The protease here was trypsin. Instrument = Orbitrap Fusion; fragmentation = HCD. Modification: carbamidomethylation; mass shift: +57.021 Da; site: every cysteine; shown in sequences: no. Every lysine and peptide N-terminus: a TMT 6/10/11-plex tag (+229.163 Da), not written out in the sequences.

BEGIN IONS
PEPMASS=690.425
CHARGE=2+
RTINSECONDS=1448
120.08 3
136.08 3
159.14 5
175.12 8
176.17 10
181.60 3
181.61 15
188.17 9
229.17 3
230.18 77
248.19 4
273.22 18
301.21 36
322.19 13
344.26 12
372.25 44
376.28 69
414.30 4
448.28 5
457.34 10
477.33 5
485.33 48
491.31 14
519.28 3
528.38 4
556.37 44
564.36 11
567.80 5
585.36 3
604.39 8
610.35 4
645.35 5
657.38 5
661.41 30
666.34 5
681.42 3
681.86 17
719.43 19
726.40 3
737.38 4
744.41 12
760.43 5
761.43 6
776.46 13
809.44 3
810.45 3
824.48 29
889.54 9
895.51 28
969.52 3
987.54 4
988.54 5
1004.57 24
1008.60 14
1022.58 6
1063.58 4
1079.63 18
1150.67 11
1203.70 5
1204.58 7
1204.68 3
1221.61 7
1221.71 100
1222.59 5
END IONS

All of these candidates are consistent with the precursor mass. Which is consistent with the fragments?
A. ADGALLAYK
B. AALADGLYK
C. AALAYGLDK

AALAYGLDK, listed as C. The b and y ions that match come to 5 for A, 10 for B and 16 for C.

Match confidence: secure
Peak identities: immonium Y 136.08, a1 273.22, b1 301.21, a2 344.26, b2 372.25, y1 376.28, a3 457.34, b3 485.33, y2 491.31, a4 528.38, b4 556.37, y3 604.39, y4 661.41, precursor-H2O++ 681.42, b5 719.43, b6 776.46, y5 824.48, b7 889.54, y6 895.51, b8 1004.57, y7 1008.60, y8 1079.63